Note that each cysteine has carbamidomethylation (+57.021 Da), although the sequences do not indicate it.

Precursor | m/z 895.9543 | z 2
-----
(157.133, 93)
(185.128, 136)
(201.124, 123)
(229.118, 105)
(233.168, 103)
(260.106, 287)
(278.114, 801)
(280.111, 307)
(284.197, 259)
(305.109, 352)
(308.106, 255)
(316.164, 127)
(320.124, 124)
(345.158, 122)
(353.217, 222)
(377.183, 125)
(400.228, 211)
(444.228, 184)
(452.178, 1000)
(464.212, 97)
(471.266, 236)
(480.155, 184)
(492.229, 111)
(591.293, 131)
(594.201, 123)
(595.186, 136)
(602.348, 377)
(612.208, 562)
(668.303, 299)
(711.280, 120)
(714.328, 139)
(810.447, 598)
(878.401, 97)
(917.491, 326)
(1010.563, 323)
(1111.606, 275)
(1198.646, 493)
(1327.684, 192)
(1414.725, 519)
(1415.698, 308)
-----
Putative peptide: YNVSESTISPIEAPQR
Posterior probability: 99%
Modifications: none
Bond coverage: 9 of 15
Measured neutral mass: 1789.894 Da
Interpreted peaks: 260.106: b2-18; 278.114: b2; 377.183: b3; 400.228: y3; 464.212: b4; 471.266: y4; 810.447: y7; 1010.563: y9; 1111.606: y10; 1198.646: y11; 1327.684: y12; 1414.725: y13

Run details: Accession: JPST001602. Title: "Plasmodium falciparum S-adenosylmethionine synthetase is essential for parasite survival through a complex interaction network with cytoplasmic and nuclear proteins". Experimental condition: organism: Plasmodium falciparum; strain: NF54; extract: streptavidin pull-down of biotinylated proteins; method: nanoLC-MS/MS Orbitrap Exploris 480 DDA positive mode. For digestion, trypsin was used. Fragmented using HCD.